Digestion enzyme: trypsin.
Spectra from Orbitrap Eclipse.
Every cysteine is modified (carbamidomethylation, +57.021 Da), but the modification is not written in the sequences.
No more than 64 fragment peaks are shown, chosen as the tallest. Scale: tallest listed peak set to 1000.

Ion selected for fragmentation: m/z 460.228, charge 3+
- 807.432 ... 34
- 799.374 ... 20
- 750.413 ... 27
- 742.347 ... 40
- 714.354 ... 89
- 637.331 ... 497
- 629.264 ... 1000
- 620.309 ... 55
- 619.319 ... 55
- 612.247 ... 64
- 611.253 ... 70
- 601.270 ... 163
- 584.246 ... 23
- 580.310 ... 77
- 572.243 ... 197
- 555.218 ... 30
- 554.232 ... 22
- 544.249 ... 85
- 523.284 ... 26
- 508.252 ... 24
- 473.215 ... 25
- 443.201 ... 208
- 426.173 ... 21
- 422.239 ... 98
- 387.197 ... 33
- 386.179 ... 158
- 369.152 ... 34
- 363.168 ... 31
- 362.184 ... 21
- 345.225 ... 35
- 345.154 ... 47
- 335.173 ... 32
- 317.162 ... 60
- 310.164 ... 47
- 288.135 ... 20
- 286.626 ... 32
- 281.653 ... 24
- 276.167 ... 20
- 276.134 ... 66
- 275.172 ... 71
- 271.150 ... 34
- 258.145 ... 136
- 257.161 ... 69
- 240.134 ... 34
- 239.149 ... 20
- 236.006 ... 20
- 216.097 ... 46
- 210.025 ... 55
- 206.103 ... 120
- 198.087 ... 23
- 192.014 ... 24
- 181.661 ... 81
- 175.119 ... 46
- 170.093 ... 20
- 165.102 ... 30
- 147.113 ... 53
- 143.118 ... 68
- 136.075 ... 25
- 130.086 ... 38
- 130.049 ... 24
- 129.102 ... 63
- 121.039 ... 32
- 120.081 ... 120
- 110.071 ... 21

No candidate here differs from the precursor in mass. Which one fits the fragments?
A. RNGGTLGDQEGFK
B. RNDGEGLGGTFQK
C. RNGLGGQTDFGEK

The answer is RNDGEGLGGTFQK, option B. Count of matched b and y ions: 2 for A, 16 for B and 2 for C.

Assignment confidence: firm
Peak identities: 120.081 is Imm-F, 129.102 is y1-H2O, 130.086 is y1-NH3, 147.113 is y1, 198.087 is internal GGT-H2O, 216.097 is internal GGT, 257.161 is y2-H2O, 258.145 is y2-NH3, 271.150 is b2, 275.172 is y2, 276.134 is internal FQ, 281.653 is y5-H2O^2, 286.626 is b5^2, 310.164 is y6-H2O^2, 363.168 is b7-NH3^2, 369.152 is b3-NH3, 386.179 is b3, 422.239 is y3, 426.173 is b4-NH3, 443.201 is b4, 523.284 is y4, 544.249 is b11-NH3^2, 554.232 is b5-H2O, 555.218 is b5-NH3, 572.243 is b5, 580.310 is y5, 601.270 is a6, 611.253 is b6-H2O, 619.319 is y6-H2O, 620.309 is y6-NH3, 629.264 is b6, 637.331 is y6, 714.354 is a7, 742.347 is b7, 750.413 is y7, 799.374 is b8, 807.432 is y8